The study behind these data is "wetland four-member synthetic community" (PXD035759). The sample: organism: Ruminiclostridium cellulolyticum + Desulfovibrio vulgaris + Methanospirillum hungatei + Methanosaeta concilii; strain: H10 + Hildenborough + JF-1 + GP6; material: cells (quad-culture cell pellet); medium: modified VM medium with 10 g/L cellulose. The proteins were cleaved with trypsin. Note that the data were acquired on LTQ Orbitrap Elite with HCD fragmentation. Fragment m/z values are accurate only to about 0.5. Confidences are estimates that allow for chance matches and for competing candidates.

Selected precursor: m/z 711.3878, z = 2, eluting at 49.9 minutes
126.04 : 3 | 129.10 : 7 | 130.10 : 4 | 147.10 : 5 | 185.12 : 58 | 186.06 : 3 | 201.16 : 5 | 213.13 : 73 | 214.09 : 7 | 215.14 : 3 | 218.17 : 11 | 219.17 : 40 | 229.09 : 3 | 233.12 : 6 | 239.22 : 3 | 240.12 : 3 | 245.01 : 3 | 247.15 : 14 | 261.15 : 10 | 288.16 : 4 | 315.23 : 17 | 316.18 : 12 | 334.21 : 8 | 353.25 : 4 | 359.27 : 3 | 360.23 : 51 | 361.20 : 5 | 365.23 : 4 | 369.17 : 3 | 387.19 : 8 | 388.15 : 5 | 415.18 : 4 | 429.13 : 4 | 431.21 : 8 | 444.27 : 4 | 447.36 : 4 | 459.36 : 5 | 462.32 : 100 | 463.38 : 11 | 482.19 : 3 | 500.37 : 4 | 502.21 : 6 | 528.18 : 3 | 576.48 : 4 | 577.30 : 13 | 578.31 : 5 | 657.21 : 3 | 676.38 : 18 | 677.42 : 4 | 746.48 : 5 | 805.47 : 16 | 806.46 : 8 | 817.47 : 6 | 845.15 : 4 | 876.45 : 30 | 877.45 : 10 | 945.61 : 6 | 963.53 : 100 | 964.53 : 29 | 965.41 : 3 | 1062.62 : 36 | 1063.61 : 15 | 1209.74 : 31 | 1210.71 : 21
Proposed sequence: VLFVSAEVDPFAK
Assignment confidence: 99%
Molecular formula: C68H104N14O19 | Monoisotopic mass: 1420.7602 Da | Error: +0.6 ppm | Share of listed intensity explained: 76%
Explained peaks: [(462.32, "y4"), (963.53, "y9"), (213.13, "b2"), (185.12, "a2"), (360.23, "b3"), (1062.62, "y10"), (1209.74, "y11"), (876.45, "y8"), (964.53, "y9+i"), (1210.71, "y11+i"), (676.38, "y6"), (805.47, "y7"), (1063.61, "y10+i"), (577.30, "y5"), (463.38, "y4+i"), (218.17, "y2"), (877.45, "y8+i"), (431.21, "a4"), (806.46, "y7+i"), (129.10, "y1-H2O"), (817.47, "a8"), (201.16, "y2-NH3"), (746.48, "b7"), (578.31, "y5+i"), (459.36, "b4"), (361.20, "b3+i"), (147.10, "y1"), (677.42, "y6+i"), (365.23, "y3"), (444.27, "y4-H2O")]